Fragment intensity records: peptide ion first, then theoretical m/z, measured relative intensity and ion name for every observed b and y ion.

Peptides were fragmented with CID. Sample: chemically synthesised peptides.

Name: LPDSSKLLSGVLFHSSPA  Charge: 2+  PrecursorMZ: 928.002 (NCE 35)
326.171; 3% <b3>
413.203; 3% <b4>
498.231; 14% <y5>
500.235; 4% <b5>
549.314; 1% <b11 2+>
605.856; 3% <b12 2+>
614.340; 3% <y12 2+>
628.330; 17% <b6>
645.299; 17% <y6>
678.388; 4% <y13 2+>
679.390; 5% <b13 2+>
721.904; 1% <y14 2+>
741.414; 22% <b7>
747.919; 43% <b14 2+>
758.383; 27% <y7>
765.420; 19% <y15 2+>
791.435; 39% <b15 2+>
822.933; 13% <y16 2+>
834.951; 100% <b16 2+>
854.498; 48% <b8>
857.452; 10% <y8>
871.460; 22% <y17 2+>
883.478; 77% <b17 2+>
914.473; 18% <y9>
941.530; 17% <b9>
998.552; 8% <b10>
1001.505; 44% <y10>
1097.620; 45% <b11>
1114.589; 32% <y11>
1210.704; 31% <b12>
1227.673; 21% <y12>
1355.768; 6% <y13>
1357.773; 31% <b13>
1442.800; 5% <y14>
1494.832; 6% <b14>
1529.832; 3% <y15>
1581.864; 4% <b15>
1644.859; 3% <y16>
1668.896; 10% <b16>

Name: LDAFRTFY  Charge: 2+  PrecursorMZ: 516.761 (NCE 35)
182.081; 33% <y1>
229.118; 49% <b2>
300.155; 15% <b3>
329.150; 10% <y2>
402.706; 10% <y6 2+>
426.224; 28% <b7 2+>
430.197; 5% <y3>
447.224; 5% <b4>
460.219; 2% <y7 2+>
586.298; 32% <y4>
603.325; 13% <b5>
704.373; 13% <b6>
733.367; 34% <y5>
804.404; 100% <y6>
851.441; 74% <b7>
919.431; 17% <y7>

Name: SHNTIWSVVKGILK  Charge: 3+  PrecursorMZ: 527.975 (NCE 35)
187.144; 4% <y3 2+>
215.655; 1% <y4 2+>
225.098; 27% <b2>
260.197; 5% <y2>
329.237; 5% <y6 2+>
339.141; 4% <b3>
370.180; 3% <b6 2+>
373.281; 4% <y3>
378.771; 6% <y7 2+>
413.696; 6% <b7 2+>
422.287; 10% <y8 2+>
430.302; 19% <y4>
440.189; 10% <b4>
463.230; 3% <b8 2+>
512.764; 6% <b9 2+>
515.326; 24% <y9 2+>
553.273; 12% <b5>
558.397; 15% <y5>
571.868; 9% <y10 2+>
605.322; 6% <b11 2+>
622.392; 20% <y11 2+>
657.466; 27% <y6>
661.864; 12% <b12 2+>
679.414; 100% <y12 2+>
718.406; 11% <b13 2+>
739.352; 8% <b6>
747.943; 2% <y13 2+>
756.534; 10% <y7>
826.384; 6% <b7>
843.566; 16% <y8>
925.453; 4% <b8>
1024.521; 7% <b9>
1029.646; 9% <y9>

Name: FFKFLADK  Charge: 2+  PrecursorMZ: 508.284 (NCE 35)
147.113; 4% <y1>
262.140; 8% <y2>
295.144; 15% <b2>
333.177; 11% <y3>
361.216; 21% <y6 2+>
423.239; 5% <b3>
434.750; 26% <y7 2+>
446.261; 16% <y4>
570.307; 10% <b4>
593.329; 66% <y5>
683.392; 9% <b5>
721.424; 100% <y6>
754.429; 9% <b6>
868.493; 10% <y7>
869.456; 25% <b7>

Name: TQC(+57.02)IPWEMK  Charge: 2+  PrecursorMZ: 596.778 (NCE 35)
230.114; 23% <b2>
278.153; 9% <y2>
390.144; 14% <b3>
407.196; 2% <y3>
482.225; 3% <y7 2+>
503.228; 23% <b4>
546.254; 5% <y8 2+>
690.328; 77% <y5>
786.360; 3% <b6>
803.412; 23% <y6>
915.403; 5% <b7>
963.443; 100% <y7>
1046.443; 3% <b8>

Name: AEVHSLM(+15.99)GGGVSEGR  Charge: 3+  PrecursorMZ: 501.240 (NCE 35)
201.087; 2% <b2>
224.611; 2% <y4 2+>
232.140; 6% <y2>
274.145; 4% <y5 2+>
331.167; 2% <y7 2+>
359.678; 5% <y8 2+>
361.183; 20% <y3>
392.687; 20% <b7 2+>
421.197; 4% <b8 2+>
433.195; 12% <y9 2+>
437.214; 2% <b4>
448.215; 100% <y4>
449.708; 30% <b9 2+>
478.219; 27% <b10 2+>
489.737; 4% <y10 2+>
527.753; 32% <b11 2+>
533.253; 2% <y11 2+>
547.283; 11% <y5>
571.269; 8% <b12 2+>
601.783; 1% <y12 2+>
604.305; 20% <y6>
635.790; 5% <b13 2+>
637.330; 5% <b6>
651.317; 15% <y13 2+>
661.326; 4% <y7>
718.348; 22% <y8>
784.366; 7% <b7>
841.387; 3% <b8>
898.409; 4% <b9>
955.430; 15% <b10>
1054.499; 1% <b11>

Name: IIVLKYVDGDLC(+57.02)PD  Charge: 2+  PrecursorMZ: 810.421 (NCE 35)
231.098; 11% <y2>
326.244; 4% <b3>
391.128; 16% <y3>
439.328; 5% <b4>
504.212; 4% <y4>
567.423; 3% <b5>
615.361; 3% <b11 2+>
619.239; 3% <y5>
676.261; 24% <y6>
695.376; 7% <b12 2+>
697.337; 10% <y12 2+>
730.486; 7% <b6>
743.902; 7% <b13 2+>
753.879; 5% <y13 2+>
791.288; 31% <y7>
829.555; 35% <b7>
890.356; 5% <y8>
944.582; 34% <b8>
1001.603; 5% <b9>
1053.419; 12% <y9>
1116.630; 18% <b10>
1181.514; 7% <y10>
1229.714; 31% <b11>
1294.598; 6% <y11>
1389.745; 100% <b12>
1393.667; 4% <y12>

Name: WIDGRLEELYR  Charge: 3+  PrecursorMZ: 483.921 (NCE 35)
300.171; 5% <b2>
338.182; 1% <y2>
451.266; 1% <y3>
472.219; 1% <b4>
518.283; 9% <y8 2+>
575.796; 100% <y9 2+>
580.309; 3% <y4>
632.338; 20% <y10 2+>

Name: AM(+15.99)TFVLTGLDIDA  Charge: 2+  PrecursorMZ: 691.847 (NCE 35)
205.082; 9% <y2>
318.166; 9% <y3>
320.127; 4% <b3>
433.193; 34% <y4>
467.196; 11% <b4>
546.277; 11% <y5>
566.264; 70% <b5>
603.298; 100% <y6>
679.348; 93% <b6>
704.346; 86% <y7>
780.396; 89% <b7>
817.430; 98% <y8>
837.417; 7% <b8>
916.499; 21% <y9>
950.502; 75% <b9>
1063.567; 5% <y10>
1065.529; 29% <b10>
1164.615; 2% <y11>
1178.613; 57% <b11>

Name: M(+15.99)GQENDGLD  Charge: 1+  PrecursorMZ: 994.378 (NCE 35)
333.123; 5% <b3>
462.165; 12% <b4>
533.220; 6% <y5>
576.208; 15% <b5>
662.263; 9% <y6>
691.235; 60% <b6>
748.257; 10% <b7>
790.321; 5% <y7>
847.343; 3% <y8>
861.341; 100% <b8>

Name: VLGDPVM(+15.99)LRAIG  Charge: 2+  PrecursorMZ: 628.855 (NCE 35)
213.160; 13% <b2>
270.181; 4% <b3>
385.208; 28% <b4>
416.262; 12% <y4>
436.755; 22% <y8 2+>
482.261; 3% <b5>
494.268; 4% <y9 2+>
499.279; 3% <b9 2+>
522.779; 24% <y10 2+>
529.346; 11% <y5>
534.797; 31% <b10 2+>
579.321; 17% <y11 2+>
581.329; 11% <b6>
591.339; 100% <b11 2+>
676.381; 10% <y6>
728.365; 6% <b7>
775.449; 2% <y7>
841.449; 7% <b8>
872.502; 84% <y8>
987.529; 7% <y9>
997.550; 6% <b9>
1044.551; 49% <y10>
1068.587; 9% <b10>

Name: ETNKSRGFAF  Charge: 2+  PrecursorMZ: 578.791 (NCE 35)
237.123; 15% <y2>
406.724; 15% <y7 2+>
463.746; 46% <y8 2+>
473.235; 92% <b4>
496.251; 62% <b9 2+>
514.270; 69% <y9 2+>
560.267; 77% <b5>
597.314; 15% <y5>
684.346; 100% <y6>
716.369; 8% <b6>
812.441; 23% <y7>
920.458; 8% <b8>
926.484; 15% <y8>